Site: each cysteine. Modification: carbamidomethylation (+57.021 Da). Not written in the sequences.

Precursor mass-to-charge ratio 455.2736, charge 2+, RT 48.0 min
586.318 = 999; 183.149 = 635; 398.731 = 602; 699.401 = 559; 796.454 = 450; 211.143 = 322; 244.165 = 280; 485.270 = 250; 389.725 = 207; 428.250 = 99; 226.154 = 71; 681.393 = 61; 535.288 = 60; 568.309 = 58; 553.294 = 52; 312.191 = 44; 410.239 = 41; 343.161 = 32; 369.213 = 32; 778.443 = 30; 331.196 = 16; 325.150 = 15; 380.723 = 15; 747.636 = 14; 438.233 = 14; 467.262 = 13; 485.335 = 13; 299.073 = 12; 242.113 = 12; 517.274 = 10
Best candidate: IPLTGPSPK
Certainty: very strong
Also possible: none in contention
Modifications: none
Precursor mass error: -0.5 ppm
Intensity explained: 97%
Cleavages seen: 7 of 8
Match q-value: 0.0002
Annotation:
586.318: y6+
183.149: a2+
398.731: y8++
699.401: y7+
796.454: y8+
211.143: b2+
244.165: y2+
485.270: y5+
389.725: y8-H2O++
428.250: y4+
226.154: y2-H2O+
681.393: y7-H2O+
568.309: y6-H2O+
553.294: int PLTGPS
312.191: int PLT
410.239: y4-H2O+
343.161: int TGPS
369.213: int PLTG
778.443: y8-H2O+
331.196: y3+
467.262: y5-H2O+
242.113: int GPS

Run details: Sample conditions: organism: Synechococcus sp; material: cells; medium: Aquil synthetic seawater. Peptides were generated by digestion with trypsin. The measurements were made on Q Exactive.